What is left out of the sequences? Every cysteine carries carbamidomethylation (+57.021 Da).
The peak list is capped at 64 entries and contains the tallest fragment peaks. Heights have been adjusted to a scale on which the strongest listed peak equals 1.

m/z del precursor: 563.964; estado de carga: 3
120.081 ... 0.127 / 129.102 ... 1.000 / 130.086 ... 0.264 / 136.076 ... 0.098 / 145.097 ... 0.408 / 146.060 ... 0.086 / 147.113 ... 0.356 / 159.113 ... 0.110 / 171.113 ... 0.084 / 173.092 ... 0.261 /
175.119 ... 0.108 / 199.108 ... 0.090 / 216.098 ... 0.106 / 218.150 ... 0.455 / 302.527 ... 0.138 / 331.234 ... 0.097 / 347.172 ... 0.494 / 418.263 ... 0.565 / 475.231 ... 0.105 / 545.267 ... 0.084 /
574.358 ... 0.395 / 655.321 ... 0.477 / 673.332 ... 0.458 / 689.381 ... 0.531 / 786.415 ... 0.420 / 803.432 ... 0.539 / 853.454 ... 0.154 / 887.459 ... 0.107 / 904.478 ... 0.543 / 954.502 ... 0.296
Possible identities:
  KW[+31.9898]GAPTITNDGVSIAK | very likely
Modified residues: dioxidation on W2 | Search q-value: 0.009
Annotation:
m/z 129.102: y1-H2O
m/z 418.263: y4
m/z 904.478: y9
m/z 803.432: y8
m/z 689.381: y7
m/z 347.172: b2
m/z 655.321: b6-H2O
m/z 673.332: b6
m/z 218.150: y2
m/z 786.415: b7
m/z 574.358: y6
m/z 147.113: y1
m/z 130.086: y1-NH3
m/z 887.459: b8
m/z 216.098: TN internal
m/z 475.231: b4
m/z 331.234: y3
m/z 199.108: PT internal
m/z 171.113: PT-CO internal

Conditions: This one is from Microbacterium sp. Experimental condition: strain: HG3. The digestion used trypsin. Tandem mass spectra were obtained on Q Exactive HF.